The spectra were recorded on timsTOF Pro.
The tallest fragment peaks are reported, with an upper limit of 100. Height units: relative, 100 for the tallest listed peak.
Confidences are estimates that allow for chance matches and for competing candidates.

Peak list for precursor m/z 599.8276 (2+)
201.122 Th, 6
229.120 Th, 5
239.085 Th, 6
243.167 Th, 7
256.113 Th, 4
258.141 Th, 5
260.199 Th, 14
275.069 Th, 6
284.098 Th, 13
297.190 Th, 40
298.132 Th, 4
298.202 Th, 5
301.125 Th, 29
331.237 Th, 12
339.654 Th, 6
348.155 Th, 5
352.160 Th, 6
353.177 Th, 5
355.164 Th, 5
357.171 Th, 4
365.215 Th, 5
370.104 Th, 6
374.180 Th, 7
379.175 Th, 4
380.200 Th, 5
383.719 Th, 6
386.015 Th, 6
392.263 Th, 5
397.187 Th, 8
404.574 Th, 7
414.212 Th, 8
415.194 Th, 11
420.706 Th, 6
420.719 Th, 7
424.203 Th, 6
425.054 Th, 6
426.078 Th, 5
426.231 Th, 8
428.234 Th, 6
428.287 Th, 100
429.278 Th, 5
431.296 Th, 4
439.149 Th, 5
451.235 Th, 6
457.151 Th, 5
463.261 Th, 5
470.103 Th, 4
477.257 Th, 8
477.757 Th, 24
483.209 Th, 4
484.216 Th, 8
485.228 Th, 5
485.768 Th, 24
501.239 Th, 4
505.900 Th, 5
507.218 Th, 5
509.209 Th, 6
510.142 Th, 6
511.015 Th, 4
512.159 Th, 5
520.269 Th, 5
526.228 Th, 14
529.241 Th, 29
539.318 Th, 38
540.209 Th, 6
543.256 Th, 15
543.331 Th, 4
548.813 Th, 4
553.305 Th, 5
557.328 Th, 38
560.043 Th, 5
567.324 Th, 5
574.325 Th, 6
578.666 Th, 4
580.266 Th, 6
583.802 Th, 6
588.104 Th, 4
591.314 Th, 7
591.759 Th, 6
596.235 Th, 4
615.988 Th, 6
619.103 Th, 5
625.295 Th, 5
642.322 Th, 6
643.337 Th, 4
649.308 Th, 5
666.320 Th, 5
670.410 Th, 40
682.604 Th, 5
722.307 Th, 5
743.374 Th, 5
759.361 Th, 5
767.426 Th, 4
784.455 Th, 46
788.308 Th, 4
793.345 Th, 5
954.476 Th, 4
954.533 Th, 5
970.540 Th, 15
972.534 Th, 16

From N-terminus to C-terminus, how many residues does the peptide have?
Peptide length = 10 residues.

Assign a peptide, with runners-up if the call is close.
DIWNIEPAKL 99%

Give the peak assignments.
* 260.199 = y2+ +KL
* 331.237 = y3+ +A
* 428.287 = y4+ +P
* 557.328 = y5+ +E
* 670.410 = y6+ +I
* 784.455 = y7+ +N
* 970.540 = y8+ +W
* 485.768 = y8++
* 229.120 = b2+ +DI
* 415.194 = b3+ +W
* 529.241 = b4+ +N
* 642.322 = b5+ +I
* 243.167 = y2-NH3+
* 539.318 = y5-H2O+
* 767.426 = y7-NH3+
* 383.719 = y7-H2O++
* 477.257 = y8-NH3++
* 397.187 = b3-H2O+
* 625.295 = b5-NH3+
* 201.122 = a2+
* 591.314 = p-NH3++
* 297.190 = int. PAK
* 414.212 = int. IWN
* 426.231 = int. EPAK
* 543.256 = int. WNIE

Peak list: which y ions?
y2, y3, y4, y5, y6, y7 and y8.

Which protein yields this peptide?
Alpha-1,4 glucan phosphorylase (LOC101506144, A0A1S2XHJ1, Cicer arietinum), residues 976 to 985.

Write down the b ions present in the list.
b2, b3, b4 and b5.

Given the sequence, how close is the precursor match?
theoretical_mz=599.8270; error=+1.1 ppm.